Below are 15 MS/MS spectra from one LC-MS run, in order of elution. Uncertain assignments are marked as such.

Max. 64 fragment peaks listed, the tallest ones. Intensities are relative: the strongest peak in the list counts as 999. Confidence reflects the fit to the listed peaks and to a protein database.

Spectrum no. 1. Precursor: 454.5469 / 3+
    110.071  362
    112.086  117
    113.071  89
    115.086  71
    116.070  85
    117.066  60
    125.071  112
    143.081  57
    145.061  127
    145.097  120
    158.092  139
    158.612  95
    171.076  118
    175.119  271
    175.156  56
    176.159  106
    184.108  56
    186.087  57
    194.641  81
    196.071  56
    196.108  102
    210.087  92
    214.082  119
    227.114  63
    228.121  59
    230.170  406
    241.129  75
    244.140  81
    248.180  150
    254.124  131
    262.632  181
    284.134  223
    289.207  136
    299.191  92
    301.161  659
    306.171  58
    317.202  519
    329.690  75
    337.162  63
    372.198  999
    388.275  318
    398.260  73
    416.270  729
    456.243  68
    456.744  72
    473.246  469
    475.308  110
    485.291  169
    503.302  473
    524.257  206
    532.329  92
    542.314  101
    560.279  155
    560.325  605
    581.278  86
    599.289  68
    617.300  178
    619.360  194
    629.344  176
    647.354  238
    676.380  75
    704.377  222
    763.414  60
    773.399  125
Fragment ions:
175.12,y1
317.20,b1
416.27,b2
503.30,b3
560.33,b4
647.35,b5
704.38,b6
158.09,y1-NH3
244.14,y2-H3PO4
301.16,y3-H3PO4
372.20,y4-H3PO4
473.25,y5-H3PO4
560.28,y6-H3PO4
617.30,y7-H3PO4
398.26,b2-H2O
485.29,b3-H2O
542.31,b4-H2O
629.34,b5-H2O
773.40,b7-H2O
289.21,a1
388.28,a2
475.31,a3
532.33,a4
619.36,a5
676.38,a6
117.07,internal SG-CO
145.06,internal SG
112.09,imm(R-NH3)
230.17,tag ion
Peptide call: [TMT6plex]-SVSGSGSTAGS[Phospho]R [very high, 99%]
Modified residues: a TMT 6/10/11-plex tag on the N-terminus and phosphorylation on S11 | Matched intensity: 69% | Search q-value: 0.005 | Termini: one end was not made by the enzyme

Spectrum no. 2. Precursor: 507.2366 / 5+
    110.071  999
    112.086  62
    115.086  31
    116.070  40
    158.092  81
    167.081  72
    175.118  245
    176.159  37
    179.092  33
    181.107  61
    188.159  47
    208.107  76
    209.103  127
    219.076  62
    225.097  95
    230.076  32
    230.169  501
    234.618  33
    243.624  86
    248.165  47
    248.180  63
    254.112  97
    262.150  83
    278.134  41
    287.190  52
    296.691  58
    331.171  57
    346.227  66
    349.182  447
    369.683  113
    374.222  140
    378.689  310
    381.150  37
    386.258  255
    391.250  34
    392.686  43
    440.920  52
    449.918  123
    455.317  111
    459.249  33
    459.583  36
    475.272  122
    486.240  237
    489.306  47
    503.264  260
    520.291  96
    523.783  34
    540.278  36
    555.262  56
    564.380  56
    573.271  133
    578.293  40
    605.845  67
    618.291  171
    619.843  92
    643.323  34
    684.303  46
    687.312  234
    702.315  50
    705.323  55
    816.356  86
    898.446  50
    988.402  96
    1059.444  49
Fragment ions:
175.12,y1
262.15,y2
349.18,y3
486.24,y4
243.62,y4²⁺
573.27,y5
702.32,y6
816.36,y7
988.40,y9
1059.44,y10
287.19,b1
374.22,b2
503.26,b3
618.29,b4
158.09,y1-NH3
331.17,y3-H2O
234.62,y4-H2O²⁺
555.26,y5-H2O
278.13,y5-H2O²⁺
684.30,y6-H2O
687.31,b5-H3PO4
619.84,b8-H3PO4²⁺
346.23,a2
475.27,a3
181.11,internal HA-CO
209.10,internal HA
225.10,internal SH
230.08,internal N[Deamidated]N
381.15,internal HAGN[Deamidated]
455.32,internal PK[TMT6plex]
110.07,imm(H)
112.09,imm(R-NH3)
230.17,tag ion
Peptide call: [TMT6plex]-GSEDS[Phospho]PPK[TMT6plex]HAGN[Deamidated]NESHSSR [moderate, 80%]; alternatively [TMT6plex]-GSEDS[Phospho]PPK[TMT6plex]HAGNN[Deamidated]ESHSSR [very low, 5%]

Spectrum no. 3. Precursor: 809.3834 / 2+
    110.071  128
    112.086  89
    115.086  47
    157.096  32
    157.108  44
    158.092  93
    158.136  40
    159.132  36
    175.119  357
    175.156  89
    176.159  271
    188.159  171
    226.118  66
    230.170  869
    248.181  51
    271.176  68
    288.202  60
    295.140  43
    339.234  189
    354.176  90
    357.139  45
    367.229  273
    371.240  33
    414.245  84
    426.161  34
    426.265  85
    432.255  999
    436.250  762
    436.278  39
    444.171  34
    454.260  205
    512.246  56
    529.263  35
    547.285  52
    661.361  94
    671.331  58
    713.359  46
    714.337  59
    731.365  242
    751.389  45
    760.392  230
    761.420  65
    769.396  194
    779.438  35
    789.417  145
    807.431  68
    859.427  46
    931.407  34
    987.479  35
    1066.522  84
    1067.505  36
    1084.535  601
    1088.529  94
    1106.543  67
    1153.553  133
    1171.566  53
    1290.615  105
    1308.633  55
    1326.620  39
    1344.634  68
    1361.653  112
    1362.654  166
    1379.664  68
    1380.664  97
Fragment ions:
175.12,y1
288.20,y2
432.26,y4
547.29,y5
367.23,b1
454.26,b2
807.43,b5
157.11,y1-H2O
158.09,y1-NH3
271.18,y2-NH3
414.25,y4-H2O
713.36,y7-H3PO4
1066.52,y10-H3PO4
1153.55,y11-H3PO4
436.25,b2-H2O
661.36,b4-H2O
789.42,b5-H2O
1088.53,b8-H3PO4
339.23,a1
426.27,a2
779.44,a5
760.39,p-H3PO4²⁺
226.12,internal PQ
354.18,internal PQQ
110.07,imm(H)
112.09,imm(R-NH3)
230.17,tag ion
Peptide call: [TMT6plex]-HSPQQPS[Phospho]N[Deamidated]GSLR [moderate, 70%]

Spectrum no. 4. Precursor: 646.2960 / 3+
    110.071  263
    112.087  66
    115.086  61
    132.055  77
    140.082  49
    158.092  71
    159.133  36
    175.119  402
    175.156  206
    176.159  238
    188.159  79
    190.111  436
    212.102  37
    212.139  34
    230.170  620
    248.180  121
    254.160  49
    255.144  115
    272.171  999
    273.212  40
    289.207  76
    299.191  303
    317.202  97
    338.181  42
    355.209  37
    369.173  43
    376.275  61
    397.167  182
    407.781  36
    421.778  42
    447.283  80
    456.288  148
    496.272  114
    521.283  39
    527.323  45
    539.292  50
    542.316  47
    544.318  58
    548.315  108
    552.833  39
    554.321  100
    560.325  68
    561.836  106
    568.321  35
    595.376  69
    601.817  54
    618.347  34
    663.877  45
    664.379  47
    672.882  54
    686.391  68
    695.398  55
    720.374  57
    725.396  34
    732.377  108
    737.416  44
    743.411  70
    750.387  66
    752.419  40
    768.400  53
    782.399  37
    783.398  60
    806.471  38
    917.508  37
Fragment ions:
175.12,y1
272.17,y2
397.17,b1
158.09,y1-NH3
254.16,y2-H2O
255.14,y2-NH3
355.21,y3-H3PO4
539.29,y5-H3PO4
750.39,y7-H3PO4
496.27,b5-H3PO4²⁺
601.82,b7-H3PO4²⁺
369.17,a1
112.09,imm(R-NH3)
230.17,tag ion
Peptide call: [TMT6plex]-S[Phospho]PAK[TMT6plex]S[Phospho]PNPST[Phospho]PR [high, 95%]
Modified residues: a TMT 6/10/11-plex tag on the N-terminus, phosphorylation on S1, a TMT 6/10/11-plex tag on K4, phosphorylation on S5 and phosphorylation on T10 | Matched intensity: 41%

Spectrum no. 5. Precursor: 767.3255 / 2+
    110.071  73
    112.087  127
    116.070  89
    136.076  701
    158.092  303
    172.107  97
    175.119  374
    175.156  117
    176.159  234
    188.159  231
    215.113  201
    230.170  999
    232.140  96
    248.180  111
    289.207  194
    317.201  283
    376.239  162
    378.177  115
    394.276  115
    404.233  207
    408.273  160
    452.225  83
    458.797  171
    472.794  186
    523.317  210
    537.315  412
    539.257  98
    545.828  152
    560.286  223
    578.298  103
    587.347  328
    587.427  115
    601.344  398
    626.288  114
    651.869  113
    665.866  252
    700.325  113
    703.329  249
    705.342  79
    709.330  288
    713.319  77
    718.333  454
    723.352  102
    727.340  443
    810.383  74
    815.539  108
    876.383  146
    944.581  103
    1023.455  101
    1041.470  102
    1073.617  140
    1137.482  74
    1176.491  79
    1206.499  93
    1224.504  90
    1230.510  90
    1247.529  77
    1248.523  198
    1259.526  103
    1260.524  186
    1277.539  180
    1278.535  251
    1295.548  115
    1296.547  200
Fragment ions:
175.12,y1
232.14,y2
452.23,y4
539.26,y5
626.29,y6
713.32,y7
876.38,y8
317.20,b1
404.23,b2
158.09,y1-NH3
215.11,y2-NH3
378.18,y3-NH3
560.29,b4-H3PO4
723.35,b5-H3PO4
810.38,b6-H3PO4
1041.47,b9-H3PO4
289.21,a1
376.24,a2
718.33,p-H3PO4²⁺
112.09,imm(R-NH3)
136.08,imm(Y)
230.17,tag ion
Peptide call: [TMT6plex]-SSSS[Phospho]YSSSGYGR [low, 50%]; alternatively [TMT6plex]-SSS[Phospho]SYSSSGYGR [very low, 30%]
Too few site-determining ions to place the modification firmly.

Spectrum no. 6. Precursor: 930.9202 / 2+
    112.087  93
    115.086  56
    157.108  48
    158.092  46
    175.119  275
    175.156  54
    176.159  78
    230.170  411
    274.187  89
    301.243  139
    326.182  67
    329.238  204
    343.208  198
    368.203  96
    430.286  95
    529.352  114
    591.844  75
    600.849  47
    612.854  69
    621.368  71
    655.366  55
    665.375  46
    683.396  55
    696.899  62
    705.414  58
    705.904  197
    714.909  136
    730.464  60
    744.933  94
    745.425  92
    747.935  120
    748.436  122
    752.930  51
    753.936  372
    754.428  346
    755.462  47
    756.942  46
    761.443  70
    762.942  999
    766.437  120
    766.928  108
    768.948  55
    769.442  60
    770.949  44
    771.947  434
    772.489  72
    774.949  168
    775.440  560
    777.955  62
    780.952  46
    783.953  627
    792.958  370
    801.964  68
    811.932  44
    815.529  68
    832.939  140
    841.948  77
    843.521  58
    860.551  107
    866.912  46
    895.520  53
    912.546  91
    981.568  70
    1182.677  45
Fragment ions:
175.12,y1
274.19,y2
329.24,b1
430.29,b2
529.35,b3
772.49,b5
843.52,b6
157.11,y1-H2O
158.09,y1-NH3
343.21,y3-H3PO4
755.46,b5-NH3
912.55,b7-H3PO4
301.24,a1
815.53,a6
112.09,imm(R-NH3)
230.17,tag ion
Peptide call: [TMT6plex]-VTVSRAS[Phospho]S[Phospho]SRS[Phospho]VR [very low, 35%]; alternatively [TMT6plex]-VTVSRAS[Phospho]SS[Phospho]RS[Phospho]VR [very low, 30%]; alternatively [TMT6plex]-VTVSRASS[Phospho]S[Phospho]RS[Phospho]VR [very low, 25%]; alternatively [TMT6plex]-VTVSRAS[Phospho]S[Phospho]S[Phospho]RSVR [very low, 10%]
Too few site-determining ions to place the modification firmly.

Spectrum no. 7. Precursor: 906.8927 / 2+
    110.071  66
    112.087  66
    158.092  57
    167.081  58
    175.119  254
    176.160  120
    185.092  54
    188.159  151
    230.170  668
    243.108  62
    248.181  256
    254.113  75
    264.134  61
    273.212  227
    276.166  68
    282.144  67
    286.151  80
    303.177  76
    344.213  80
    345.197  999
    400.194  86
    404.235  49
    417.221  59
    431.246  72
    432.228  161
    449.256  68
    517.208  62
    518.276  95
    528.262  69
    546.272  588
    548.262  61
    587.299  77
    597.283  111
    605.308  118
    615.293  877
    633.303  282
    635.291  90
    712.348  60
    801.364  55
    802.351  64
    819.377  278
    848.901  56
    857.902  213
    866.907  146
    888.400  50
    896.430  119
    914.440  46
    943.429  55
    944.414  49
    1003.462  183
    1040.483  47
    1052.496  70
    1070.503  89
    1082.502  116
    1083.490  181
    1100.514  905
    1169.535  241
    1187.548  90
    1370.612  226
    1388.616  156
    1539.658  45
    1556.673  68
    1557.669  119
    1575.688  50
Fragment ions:
175.12,y1
303.18,y2
417.22,y3
548.26,y4
635.29,y5
819.38,y7
1003.46,y9
1100.51,y10
1187.55,y11
345.20,b1
158.09,y1-NH3
286.15,y2-NH3
400.19,y3-NH3
801.36,y7-H2O
802.35,y7-NH3
888.40,y8-H2O
1082.50,y10-H2O
1083.49,y10-NH3
1169.54,y11-H2O
1370.61,y13-H3PO4
528.26,b3-H3PO4
615.29,b4-H3PO4
712.35,b5-H3PO4
896.43,b7-H3PO4
857.90,p-H3PO4²⁺
167.08,internal SP-H2O
185.09,internal SP
243.11,internal NQ
264.13,internal SPP-H2O
282.14,internal SPP
517.21,internal PSSMN
112.09,imm(R-NH3)
230.17,tag ion
Peptide call: [TMT6plex]-N[Deamidated]S[Phospho]NSPPSPSSMNQR [high, 90%]
Modified residues: a TMT 6/10/11-plex tag on the N-terminus, deamidation on N1 and phosphorylation on S2 | Matched intensity: 64%

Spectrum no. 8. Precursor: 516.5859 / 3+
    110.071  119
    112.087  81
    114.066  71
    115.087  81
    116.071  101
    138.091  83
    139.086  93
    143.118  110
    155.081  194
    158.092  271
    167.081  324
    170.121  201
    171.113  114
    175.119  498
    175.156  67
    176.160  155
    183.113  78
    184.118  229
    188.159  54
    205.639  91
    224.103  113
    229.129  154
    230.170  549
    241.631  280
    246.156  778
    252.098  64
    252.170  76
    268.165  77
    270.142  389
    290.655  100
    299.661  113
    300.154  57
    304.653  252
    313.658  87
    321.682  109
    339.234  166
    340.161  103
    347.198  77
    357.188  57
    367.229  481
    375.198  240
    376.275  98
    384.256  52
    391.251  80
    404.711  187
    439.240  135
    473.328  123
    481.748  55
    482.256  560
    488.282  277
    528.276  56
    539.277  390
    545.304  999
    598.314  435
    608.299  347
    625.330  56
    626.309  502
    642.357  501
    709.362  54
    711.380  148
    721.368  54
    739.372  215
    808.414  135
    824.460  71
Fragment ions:
175.12,y1
246.16,y2
375.20,y3
488.28,y4
545.30,y5
642.36,y6
321.68,y6²⁺
367.23,b1
184.12,b1²⁺
482.26,b2
241.63,b2²⁺
539.28,b3
270.14,b3²⁺
158.09,y1-NH3
229.13,y2-NH3
357.19,y3-H2O
528.28,y5-NH3
625.33,y6-NH3
711.38,y7-H2O
824.46,y8-H2O
608.30,b4-H3PO4
304.65,b4-H3PO4²⁺
808.41,b6-H3PO4
404.71,b6-H3PO4²⁺
481.75,b8-H3PO4²⁺
339.23,a1
143.12,internal GL-CO
155.08,internal PG
171.11,internal GL
268.17,internal PGL
300.15,internal GLE
110.07,imm(H)
112.09,imm(R-NH3)
230.17,tag ion
Peptide call: [TMT6plex]-HN[Deamidated]GS[Phospho]LSPGLEAR [high, 90%]
Modified residues: a TMT 6/10/11-plex tag on the N-terminus, deamidation on N2 and phosphorylation on S4 | Matched intensity: 70%

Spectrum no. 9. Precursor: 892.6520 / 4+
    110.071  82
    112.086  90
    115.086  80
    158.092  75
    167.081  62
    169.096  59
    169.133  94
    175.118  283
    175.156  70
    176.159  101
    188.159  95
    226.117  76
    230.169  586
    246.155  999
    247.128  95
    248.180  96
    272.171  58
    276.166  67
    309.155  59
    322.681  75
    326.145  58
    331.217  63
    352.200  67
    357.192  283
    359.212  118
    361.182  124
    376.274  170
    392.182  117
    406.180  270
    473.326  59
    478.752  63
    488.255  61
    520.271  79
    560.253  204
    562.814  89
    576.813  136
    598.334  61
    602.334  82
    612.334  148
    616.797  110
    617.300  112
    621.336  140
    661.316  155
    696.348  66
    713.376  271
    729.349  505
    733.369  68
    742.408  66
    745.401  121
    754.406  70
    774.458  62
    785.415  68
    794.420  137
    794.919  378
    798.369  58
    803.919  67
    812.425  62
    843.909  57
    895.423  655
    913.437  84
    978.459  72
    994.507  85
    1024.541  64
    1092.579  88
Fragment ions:
175.12,y1
246.16,y2
361.18,y3
729.35,y7
359.21,b1
488.26,b2
322.68,b3²⁺
406.18,b4²⁺
661.32,b9²⁺
158.09,y1-NH3
798.37,y8-H3PO4
895.42,y9-H3PO4
713.38,b4-H3PO4
357.19,b4-H3PO4²⁺
520.27,b7-H3PO4²⁺
560.25,b7-H2O²⁺
576.81,b8-H3PO4²⁺
616.80,b8-H2O²⁺
612.33,b9-H3PO4²⁺
331.22,a1
169.10,internal AP
226.12,internal PQ
112.09,imm(R-NH3)
230.17,tag ion
617.30,b8-H2O²⁺+i
Peptide call: [TMT6plex]-EERS[Phospho]PQTLAPVGEDAM[Oxidation]K[TMT6plex]T[Phospho]PS[Phospho]PAAEDAR [very high, 98%]
Modified residues: a TMT 6/10/11-plex tag on the N-terminus, phosphorylation on S4, oxidation on M16, a TMT 6/10/11-plex tag on K17, phosphorylation on T18 and phosphorylation on S20 | Matched intensity: 62% | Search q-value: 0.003

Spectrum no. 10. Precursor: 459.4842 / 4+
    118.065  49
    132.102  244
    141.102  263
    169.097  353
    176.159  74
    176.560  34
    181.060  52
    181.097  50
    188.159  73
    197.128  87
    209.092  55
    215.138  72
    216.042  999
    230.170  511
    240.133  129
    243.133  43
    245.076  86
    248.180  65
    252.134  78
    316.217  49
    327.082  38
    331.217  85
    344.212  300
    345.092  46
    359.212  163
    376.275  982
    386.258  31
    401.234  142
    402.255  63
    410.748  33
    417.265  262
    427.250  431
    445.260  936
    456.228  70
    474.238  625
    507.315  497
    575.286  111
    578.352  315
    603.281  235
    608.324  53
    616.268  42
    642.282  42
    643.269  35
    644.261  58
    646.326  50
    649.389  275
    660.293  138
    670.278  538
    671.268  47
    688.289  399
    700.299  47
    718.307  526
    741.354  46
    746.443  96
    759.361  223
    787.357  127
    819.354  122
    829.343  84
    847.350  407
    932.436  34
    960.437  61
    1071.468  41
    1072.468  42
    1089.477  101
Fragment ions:
376.28,y1
507.32,y2
578.35,y3
649.39,y4
746.44,y5
359.21,b1
474.24,b2
603.28,b3
718.31,b4
847.35,b5
960.44,b6
1089.48,b7
456.23,b2-H2O
700.30,b4-H2O
829.34,b5-H2O
1071.47,b7-H2O
331.22,a1
575.29,a3
819.35,a5
932.44,a6
240.13,internal PAA
230.17,tag ion
1072.47,b7-H2O+i
Peptide call: [TMT6plex]-EDEDEIEPAAMK[TMT6plex] [very high, 99%]
Modified residues: a TMT 6/10/11-plex tag on the N-terminus and a TMT 6/10/11-plex tag on K12 | Matched intensity: 45% | Termini: one end was not made by the enzyme

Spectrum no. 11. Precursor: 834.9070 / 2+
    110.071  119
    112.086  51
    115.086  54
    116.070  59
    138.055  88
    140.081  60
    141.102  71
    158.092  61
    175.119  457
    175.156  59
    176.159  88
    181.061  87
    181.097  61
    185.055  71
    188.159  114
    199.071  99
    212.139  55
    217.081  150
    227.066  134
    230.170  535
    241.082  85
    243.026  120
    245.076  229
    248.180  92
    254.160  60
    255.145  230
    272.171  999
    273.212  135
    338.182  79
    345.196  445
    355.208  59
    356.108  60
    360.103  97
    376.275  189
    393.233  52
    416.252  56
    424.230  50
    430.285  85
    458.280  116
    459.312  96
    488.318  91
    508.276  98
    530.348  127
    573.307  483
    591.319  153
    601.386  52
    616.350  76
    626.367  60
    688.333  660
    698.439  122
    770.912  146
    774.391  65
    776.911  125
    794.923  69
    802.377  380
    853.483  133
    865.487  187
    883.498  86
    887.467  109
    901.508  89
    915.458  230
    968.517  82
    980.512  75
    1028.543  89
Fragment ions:
175.12,y1
272.17,y2
345.20,b1
458.28,b2
573.31,b3
688.33,b4
802.38,b5
915.46,b6
1028.54,b7
158.09,y1-NH3
254.16,y2-H2O
255.15,y2-NH3
355.21,y3-H2O
883.50,y8-H3PO4
430.29,a2
887.47,a6
112.09,imm(R-NH3)
230.17,tag ion
Peptide call: [TMT6plex]-DIDN[Deamidated]NLIT[Phospho]STPR [moderate, 65%]

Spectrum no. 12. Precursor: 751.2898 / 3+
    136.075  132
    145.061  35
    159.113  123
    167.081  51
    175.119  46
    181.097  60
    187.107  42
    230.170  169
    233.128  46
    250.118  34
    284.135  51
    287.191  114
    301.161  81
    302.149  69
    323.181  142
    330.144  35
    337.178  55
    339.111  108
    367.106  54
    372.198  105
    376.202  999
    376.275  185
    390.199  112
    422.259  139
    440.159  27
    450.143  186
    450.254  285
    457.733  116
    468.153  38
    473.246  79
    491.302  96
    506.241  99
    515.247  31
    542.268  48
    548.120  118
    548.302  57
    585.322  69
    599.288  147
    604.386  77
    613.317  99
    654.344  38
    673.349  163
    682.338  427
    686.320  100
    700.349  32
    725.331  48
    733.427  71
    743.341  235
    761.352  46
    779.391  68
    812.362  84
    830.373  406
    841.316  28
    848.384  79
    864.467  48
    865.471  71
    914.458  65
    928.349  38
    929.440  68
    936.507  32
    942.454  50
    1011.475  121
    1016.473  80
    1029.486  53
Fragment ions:
175.12,y1
287.19,b1
450.25,b2
613.32,b3
301.16,y3-H3PO4
372.20,y4-H3PO4
473.25,y5-H3PO4
761.35,y9-H3PO4
841.32,y9-H2O
928.35,y10-H3PO4
682.34,b4-H3PO4
779.39,b5-H3PO4
942.45,b6-H3PO4
1029.49,b7-H3PO4
422.26,a2
585.32,a3
136.08,imm(Y)
230.17,tag ion
Peptide call: [TMT6plex]-GYYS[Phospho]PYSVS[Phospho]GSGSTAGS[Phospho]R [moderate, 75%]; alternatively [TMT6plex]-GYYS[Phospho]PYS[Phospho]VSGSGSTAGS[Phospho]R [very low, 5%]
Too few site-determining ions to place the modification firmly.

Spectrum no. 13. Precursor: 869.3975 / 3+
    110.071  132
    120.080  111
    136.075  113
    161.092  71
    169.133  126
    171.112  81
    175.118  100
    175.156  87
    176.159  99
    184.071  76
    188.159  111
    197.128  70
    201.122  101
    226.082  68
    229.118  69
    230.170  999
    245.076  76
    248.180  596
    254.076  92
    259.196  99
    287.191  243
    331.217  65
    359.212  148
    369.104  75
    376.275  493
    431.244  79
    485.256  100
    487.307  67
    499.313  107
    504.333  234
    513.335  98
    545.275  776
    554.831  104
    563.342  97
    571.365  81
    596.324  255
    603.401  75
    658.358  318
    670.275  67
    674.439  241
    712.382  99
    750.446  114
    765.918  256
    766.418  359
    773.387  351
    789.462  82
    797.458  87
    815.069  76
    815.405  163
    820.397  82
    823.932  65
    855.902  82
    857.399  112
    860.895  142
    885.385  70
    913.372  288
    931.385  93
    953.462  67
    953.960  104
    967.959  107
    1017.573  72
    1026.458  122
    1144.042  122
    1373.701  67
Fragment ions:
376.28,y1
504.33,y2
603.40,y3
674.44,y4
789.46,y5
1017.57,y7
765.92,y11²⁺
287.19,b1
487.31,y2-NH3
485.26,b3-CH4SO
259.20,a1
230.17,tag ion
766.42,y11²⁺+i
Peptide call: [TMT6plex]-GM[Oxidation]DS[Phospho]EDDLRDEVEDAVQK[TMT6plex] selected as M+1 [high, 90%]
Modified residues: a TMT 6/10/11-plex tag on the N-terminus, oxidation on M2, phosphorylation on S4 and a TMT 6/10/11-plex tag on K18 | Matched intensity: 33% | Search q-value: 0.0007

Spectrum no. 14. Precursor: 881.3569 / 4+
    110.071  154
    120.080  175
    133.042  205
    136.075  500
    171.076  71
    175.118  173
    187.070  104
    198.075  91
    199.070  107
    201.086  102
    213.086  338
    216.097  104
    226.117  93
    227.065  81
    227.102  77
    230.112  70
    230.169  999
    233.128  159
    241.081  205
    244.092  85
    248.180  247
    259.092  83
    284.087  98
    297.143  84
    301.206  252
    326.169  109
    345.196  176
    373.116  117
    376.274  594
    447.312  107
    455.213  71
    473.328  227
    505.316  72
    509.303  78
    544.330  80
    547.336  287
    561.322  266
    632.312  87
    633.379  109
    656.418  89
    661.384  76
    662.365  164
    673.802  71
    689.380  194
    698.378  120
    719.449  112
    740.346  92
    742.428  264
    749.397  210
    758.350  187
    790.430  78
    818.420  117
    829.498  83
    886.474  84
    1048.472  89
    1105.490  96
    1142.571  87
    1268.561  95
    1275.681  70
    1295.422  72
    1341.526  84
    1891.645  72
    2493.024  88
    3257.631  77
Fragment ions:
376.27,y1
547.34,y3
662.37,y4
301.21,b1
561.32,b3
689.38,b4
818.42,b5
1048.47,b7
1105.49,b8
661.38,a4
790.43,a5
326.17,internal PDL
373.12,internal C[Carbamidomethyl]PD
455.21,internal PDLE
133.04,imm(C(cam))
136.08,imm(Y)
230.17,tag ion
Peptide call: [TMT6plex]-APYQEN[Deamidated]DGY[Phospho]C[Carbamidomethyl]PDLELSDSEAES[Phospho]DGNK[TMT6plex] [low, 60%]; alternatively [TMT6plex]-APYQENDGYC[Carbamidomethyl]PDLELS[Phospho]DS[Phospho]EAESDGNK[TMT6plex] selected as M+1 [very low, 10%]; alternatively [TMT6plex]-APYQENDGY[Phospho]C[Carbamidomethyl]PDLELS[Phospho]DSEAESDGNK[TMT6plex] selected as M+1 [very low, 10%]; alternatively [TMT6plex]-APYQENDGY[Phospho]C[Carbamidomethyl]PDLELSDS[Phospho]EAESDGNK[TMT6plex] selected as M+1 [very low, 10%]

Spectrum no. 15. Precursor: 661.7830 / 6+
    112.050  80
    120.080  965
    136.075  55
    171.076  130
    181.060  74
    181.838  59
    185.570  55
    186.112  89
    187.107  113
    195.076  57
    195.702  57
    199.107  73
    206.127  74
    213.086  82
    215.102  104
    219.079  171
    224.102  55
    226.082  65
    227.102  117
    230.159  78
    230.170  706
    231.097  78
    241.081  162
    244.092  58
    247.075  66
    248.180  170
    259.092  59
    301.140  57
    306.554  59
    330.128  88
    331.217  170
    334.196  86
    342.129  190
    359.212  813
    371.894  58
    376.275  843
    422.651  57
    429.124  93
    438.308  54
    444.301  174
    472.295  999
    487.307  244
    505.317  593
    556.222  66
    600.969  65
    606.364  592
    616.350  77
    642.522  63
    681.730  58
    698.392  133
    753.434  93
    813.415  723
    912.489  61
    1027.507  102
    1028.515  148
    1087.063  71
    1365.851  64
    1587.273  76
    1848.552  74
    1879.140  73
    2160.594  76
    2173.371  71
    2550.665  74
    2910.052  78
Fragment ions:
376.28,y1
505.32,y2
606.36,y3
753.43,y4
359.21,b1
472.30,b2
698.39,b4
813.42,b5
912.49,b6
1027.51,b7
487.31,y2-H2O
331.22,a1
444.30,a2
187.11,internal DV-CO
199.11,internal PE-CO
213.09,internal TE-H2O
215.10,internal DV
219.08,internal DM-CO
226.08,internal EN-H2O
227.10,internal PE
231.10,internal TE
241.08,internal EE-H2O
244.09,internal EN
247.08,internal DM
259.09,internal EE
330.13,internal DVD
342.13,internal PED
556.22,internal PEDVD
616.35,internal EEK[TMT6plex]
120.08,imm(F)
230.17,tag ion
1028.52,b7+i
Peptide call: [TMT6plex]-EIPEDVDMEEEK[TMT6plex]ES[Phospho]EDS[Phospho]DEENDFTEK[TMT6plex] selected as M+1 [moderate, 80%]; alternatively [TMT6plex]-EIPEDVDMEEEK[TMT6plex]ES[Phospho]EDS[Phospho]DEEN[Deamidated]DFTEK[TMT6plex] [very low, 10%]
Either deamidation, or the instrument picked a heavier isotope.

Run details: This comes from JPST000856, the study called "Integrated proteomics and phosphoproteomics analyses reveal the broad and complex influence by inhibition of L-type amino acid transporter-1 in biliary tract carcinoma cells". The analysed material came from Homo sapiens. Recorded for this sample: strain: KKU-213; material: biliary tract cancer cells; extract: IMAC phosphopeptide enrichment. The proteins had been digested by trypsin. Data acquired on Q Exactive.